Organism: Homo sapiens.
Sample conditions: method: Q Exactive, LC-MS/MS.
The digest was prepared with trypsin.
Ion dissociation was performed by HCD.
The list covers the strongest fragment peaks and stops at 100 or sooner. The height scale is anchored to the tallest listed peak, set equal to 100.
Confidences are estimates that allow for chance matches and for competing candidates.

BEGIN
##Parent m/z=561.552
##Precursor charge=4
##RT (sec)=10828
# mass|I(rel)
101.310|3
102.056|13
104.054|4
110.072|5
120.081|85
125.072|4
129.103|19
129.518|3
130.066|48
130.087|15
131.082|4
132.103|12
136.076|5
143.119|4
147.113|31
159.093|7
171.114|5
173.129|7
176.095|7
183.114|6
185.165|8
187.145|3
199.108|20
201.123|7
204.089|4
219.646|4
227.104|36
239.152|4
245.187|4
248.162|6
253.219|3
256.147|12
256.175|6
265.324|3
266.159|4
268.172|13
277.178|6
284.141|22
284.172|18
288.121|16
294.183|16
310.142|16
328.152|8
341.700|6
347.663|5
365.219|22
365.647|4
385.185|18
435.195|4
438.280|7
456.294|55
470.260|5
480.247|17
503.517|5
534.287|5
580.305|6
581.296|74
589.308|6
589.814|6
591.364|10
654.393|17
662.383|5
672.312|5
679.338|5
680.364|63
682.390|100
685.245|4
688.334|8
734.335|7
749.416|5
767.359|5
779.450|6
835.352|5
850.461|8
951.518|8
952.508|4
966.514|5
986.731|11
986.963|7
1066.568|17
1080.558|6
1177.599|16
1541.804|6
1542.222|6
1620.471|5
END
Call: VRLSPEPWTPETGLVTDAFK
Match confidence: almost certain
PTMs: none; Elemental formula: C103H159N25O31; Intensity explained: 75%; Bonds covered: 15 of 19; Source protein: Long-chain-fatty-acid--CoA ligase 4 (ACSL4, O60488); Location: 671-690; Taxon: Homo sapiens; Precursor neutral mass: 2242.179 Da
Peaks accounted for: y1 at 147.113; y2 at 294.183; y3 at 365.219; y3²⁺ at 183.114; y4 at 480.247; y5 at 581.296; y6 at 680.364; y8 at 850.461; y9 at 951.518; y10 at 1080.558; y11 at 1177.599; y11²⁺ at 589.308; b2 at 256.175; b4 at 456.294; b5²⁺ at 277.178; b6 at 682.390; b6²⁺ at 341.700; b7 at 779.450; b9 at 1066.568; y1-H2O at 129.103; y1-NH3 at 130.087; y11-H2O²⁺ at 580.305; b2-NH3 at 239.152; b4-H2O at 438.280; b4-H2O²⁺ at 219.646; b5-H2O²⁺ at 268.172; b18-H2O²⁺ at 966.514; a6 at 654.393; GL-CO internal at 143.119; GL internal at 171.114; LS-CO internal at 173.129; TP internal at 199.108; LS internal at 201.123; PE internal at 227.104; PW-CO internal at 256.147; PW internal at 284.141; ETG internal at 288.121; TPE-H2O internal at 310.142; TPE internal at 328.152; PWT internal at 385.185; Imm-E at 102.056; Imm-F at 120.081; Imm-W at 159.093; y11²⁺ iso1 at 589.814